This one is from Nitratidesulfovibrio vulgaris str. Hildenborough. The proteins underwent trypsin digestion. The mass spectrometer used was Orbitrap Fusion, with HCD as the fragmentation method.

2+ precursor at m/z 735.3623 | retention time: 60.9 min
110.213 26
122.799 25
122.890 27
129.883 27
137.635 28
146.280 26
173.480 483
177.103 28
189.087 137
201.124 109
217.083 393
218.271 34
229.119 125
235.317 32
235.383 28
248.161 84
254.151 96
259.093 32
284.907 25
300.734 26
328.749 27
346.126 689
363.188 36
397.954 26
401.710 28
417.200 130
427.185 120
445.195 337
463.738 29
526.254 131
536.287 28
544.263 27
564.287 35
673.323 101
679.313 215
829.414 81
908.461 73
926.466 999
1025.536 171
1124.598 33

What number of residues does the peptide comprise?
13 residues.

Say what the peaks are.
248.161 is y2; 363.188 is y3; 526.254 is y4; 673.323 is y5; 829.414 is y7; 926.466 is y8; 463.738 is y8^2; 1025.536 is y9; 1124.598 is y10; 217.083 is b2; 346.126 is b3; 445.195 is b4; 544.263 is b5; 908.461 is y8-H2O; 427.185 is b4-H2O; 189.087 is a2; 417.200 is a4; 201.124 is EV-CO internal; 229.119 is EV internal; 254.151 is VPG internal; 259.093 is EE internal; 564.287 is PGVFY internal; 679.313 is PGVFYD internal

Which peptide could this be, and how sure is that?
SEEVVPGVFYDTK - secure, 99%

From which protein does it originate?
Large ribosomal subunit protein bL25 (rplY, Q72BR0), residues 25 to 37.

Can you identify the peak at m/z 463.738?
m/z 463.738 is labelled y8^2, which refers to the last 8 residues (PGVFYDTK), charge 2+.

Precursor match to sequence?
m/z (calc) = 735.3616; error = +1.0 ppm.

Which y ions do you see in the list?
y2, y3, y4, y5, y7, y8, y9 and y10.